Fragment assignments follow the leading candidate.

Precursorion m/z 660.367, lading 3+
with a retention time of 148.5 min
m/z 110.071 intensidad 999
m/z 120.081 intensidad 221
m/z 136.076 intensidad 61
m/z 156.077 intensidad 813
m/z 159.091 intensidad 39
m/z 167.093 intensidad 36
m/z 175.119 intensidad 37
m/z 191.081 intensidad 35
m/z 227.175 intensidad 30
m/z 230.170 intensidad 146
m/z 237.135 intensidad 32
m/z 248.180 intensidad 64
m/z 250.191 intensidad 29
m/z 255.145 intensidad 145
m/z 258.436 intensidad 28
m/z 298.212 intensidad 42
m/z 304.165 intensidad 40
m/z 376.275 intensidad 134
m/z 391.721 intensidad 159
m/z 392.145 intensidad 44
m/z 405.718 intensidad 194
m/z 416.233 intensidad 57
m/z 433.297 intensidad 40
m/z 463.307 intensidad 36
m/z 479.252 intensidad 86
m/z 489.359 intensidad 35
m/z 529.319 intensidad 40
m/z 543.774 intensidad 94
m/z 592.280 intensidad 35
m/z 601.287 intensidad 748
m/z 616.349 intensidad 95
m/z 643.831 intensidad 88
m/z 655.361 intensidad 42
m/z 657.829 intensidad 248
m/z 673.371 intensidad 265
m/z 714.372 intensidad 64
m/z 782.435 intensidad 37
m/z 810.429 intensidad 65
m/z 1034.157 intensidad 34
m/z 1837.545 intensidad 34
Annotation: imm H (110.071); imm F (120.081); y_1+ (156.077); internal LL (227.175); tag ion (230.170); y_2-H2O+ (237.135); y_2+ (255.145); internal LLA (298.212); internal FED (392.145); b_6++ (405.718); b_2+ (416.233); b_7++ (479.252); b_3+ (529.319); b_8++ (543.774); b_9-H2O++ (592.280); b_9++ (601.287); b_4+ (616.349); b_5-H2O+ (655.361); b_10++ (657.829); b_5+ (673.371); b_11++ (714.372); y_14++ (782.435); b_6+ (810.429)
Ranking:
* [+229.1629]-GELSGHFEDLLLAIVH (0.99)
Mods: a TMT 6/10/11-plex tag on the N-terminus | Formula: C88[13C]4H144N21[15N]O26 | Matched intensity: 83% | Cleavages seen: 12 of 15 | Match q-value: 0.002 | From protein: Annexin A3 (Anxa3, O35639) | Measured neutral mass: 1978.079 Da | Residues whose order the peaks leave open: G1-E2, L12-I14

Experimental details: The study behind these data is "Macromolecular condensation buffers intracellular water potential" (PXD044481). Sample: Mus musculus. Conditions of this sample: material: primary lung fibroblasts; tmt channels: control, hypoosmotic, hyperosmotic, low temperature, high temperature (duplicates) mixed in one run. Digestion was done with trypsin. MS2 spectra: HCD, acquired on Q Exactive.